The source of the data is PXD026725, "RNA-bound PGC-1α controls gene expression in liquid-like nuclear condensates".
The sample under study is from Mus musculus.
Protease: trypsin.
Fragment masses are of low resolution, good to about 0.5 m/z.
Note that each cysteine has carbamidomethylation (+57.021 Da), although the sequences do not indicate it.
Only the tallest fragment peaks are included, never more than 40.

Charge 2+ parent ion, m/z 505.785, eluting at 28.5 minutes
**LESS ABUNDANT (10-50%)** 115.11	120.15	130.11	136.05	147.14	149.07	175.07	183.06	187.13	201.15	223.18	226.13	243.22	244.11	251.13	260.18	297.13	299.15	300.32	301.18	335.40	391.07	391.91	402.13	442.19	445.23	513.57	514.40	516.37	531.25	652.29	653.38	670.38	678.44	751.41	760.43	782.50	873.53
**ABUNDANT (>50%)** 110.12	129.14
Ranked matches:
1. HLTEGNVLK	very strong
Modified residues: none; Chemical formula: C44H75N13O14; Cleavages seen: 5 of 8; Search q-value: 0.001; Neutral mass: 1009.555 Da; Stretches of unproven order: T3-N6
Annotated peaks: y1-18 (129.14) | y1 (147.14) | a2 (223.18) | y2-17 (243.22) | b2 (251.13) | y2 (260.18) | b6 (652.29) | b6 13C (653.38) | b7 (751.41) | y7 (760.43) | y8 (873.53)